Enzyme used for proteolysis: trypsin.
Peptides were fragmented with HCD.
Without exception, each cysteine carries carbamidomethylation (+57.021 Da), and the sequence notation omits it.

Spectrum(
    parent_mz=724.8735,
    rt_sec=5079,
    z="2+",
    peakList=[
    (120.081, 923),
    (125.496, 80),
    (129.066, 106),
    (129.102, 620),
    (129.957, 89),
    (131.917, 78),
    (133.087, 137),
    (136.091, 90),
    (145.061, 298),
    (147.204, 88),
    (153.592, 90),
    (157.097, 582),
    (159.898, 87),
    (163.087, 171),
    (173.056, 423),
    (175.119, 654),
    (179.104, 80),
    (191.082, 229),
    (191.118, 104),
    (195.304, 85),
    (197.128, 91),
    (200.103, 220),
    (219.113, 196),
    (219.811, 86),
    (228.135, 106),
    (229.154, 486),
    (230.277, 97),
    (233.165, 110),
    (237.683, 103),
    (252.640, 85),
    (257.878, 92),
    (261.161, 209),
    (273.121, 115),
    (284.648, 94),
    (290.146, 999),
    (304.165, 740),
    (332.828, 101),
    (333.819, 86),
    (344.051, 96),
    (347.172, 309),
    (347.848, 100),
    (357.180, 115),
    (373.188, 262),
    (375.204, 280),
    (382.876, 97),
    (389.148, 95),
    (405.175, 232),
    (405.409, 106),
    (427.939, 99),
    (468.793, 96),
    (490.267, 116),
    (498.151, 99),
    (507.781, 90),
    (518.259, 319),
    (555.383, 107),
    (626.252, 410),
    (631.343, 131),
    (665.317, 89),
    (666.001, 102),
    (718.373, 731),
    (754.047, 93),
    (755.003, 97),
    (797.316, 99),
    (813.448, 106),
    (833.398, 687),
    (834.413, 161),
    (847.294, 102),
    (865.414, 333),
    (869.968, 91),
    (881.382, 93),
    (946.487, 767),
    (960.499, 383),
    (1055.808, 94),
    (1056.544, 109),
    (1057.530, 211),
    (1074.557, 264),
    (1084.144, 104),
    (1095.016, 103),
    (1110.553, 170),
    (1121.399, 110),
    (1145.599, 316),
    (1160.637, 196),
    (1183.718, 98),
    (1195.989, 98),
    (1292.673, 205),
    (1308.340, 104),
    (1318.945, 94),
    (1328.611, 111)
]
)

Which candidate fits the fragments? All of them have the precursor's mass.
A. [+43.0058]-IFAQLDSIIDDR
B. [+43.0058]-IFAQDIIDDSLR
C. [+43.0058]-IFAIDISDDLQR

A ([+43.0058]-IFAQLDSIIDDR). Per candidate, the matched b and y ions number 14 for A, 10 for B and 7 for C.

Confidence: secure
Fragment ions:
* 120.081 = imm F
* 129.102 = a1
* 157.097 = b1
* 175.119 = y1
* 191.118 = FA-CO internal
* 200.103 = AQ internal
* 219.113 = FA internal
* 273.121 = y2-NH3
* 290.146 = y2
* 304.165 = b2
* 347.172 = FAQ internal
* 357.180 = QLD internal
* 375.204 = b3
* 405.175 = y3
* 518.259 = y4
* 631.343 = y5
* 718.373 = y6
* 833.398 = y7
* 946.487 = y8
* 1056.544 = y9-H2O
* 1057.530 = y9-NH3
* 1074.557 = y9
* 1145.599 = y10
* 1292.673 = y11